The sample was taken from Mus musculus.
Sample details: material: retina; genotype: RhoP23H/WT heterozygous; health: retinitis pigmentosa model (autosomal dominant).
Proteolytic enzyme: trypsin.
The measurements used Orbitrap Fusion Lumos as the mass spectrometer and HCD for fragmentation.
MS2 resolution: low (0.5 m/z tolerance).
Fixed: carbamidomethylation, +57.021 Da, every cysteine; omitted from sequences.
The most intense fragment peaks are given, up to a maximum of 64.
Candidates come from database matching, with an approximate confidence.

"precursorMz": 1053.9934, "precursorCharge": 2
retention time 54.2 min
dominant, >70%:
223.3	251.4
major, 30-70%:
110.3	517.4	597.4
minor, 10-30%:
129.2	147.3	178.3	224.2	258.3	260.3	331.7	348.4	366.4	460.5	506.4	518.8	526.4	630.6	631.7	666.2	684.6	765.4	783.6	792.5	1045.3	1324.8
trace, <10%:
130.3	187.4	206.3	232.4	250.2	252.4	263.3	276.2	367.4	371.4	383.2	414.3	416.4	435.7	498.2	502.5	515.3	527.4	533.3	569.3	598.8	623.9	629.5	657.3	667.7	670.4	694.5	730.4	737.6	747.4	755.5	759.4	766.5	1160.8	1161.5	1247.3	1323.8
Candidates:
* HIDCASVYGNETEIGEALK selected as M+1 | very likely, 85%
Modifications: only the fixed ones
Elemental formula: C89H140N24O33S
Intensity explained: 56%
Cleavages seen: 13 of 18
Observed mass: 2105.972 Da (M+1 peak)
Order not shown by the fragments: H1-I2, N10-E13, E16-A17
What each peak is: 147.3 y1, 223.3 a2, 251.4 b2, 260.3 y2, 348.4 b3-18, 366.4 b3, 367.4 b3 isotope, 460.5 y4, 502.5 b9^2+, 517.4 y5, 526.4 b4, 527.4 b4 isotope, 597.4 b5, 630.6 y6, 631.7 y6 isotope, 684.6 b6, 765.4 b7-18, 783.6 b7, 1160.8 y11, 1323.8 y12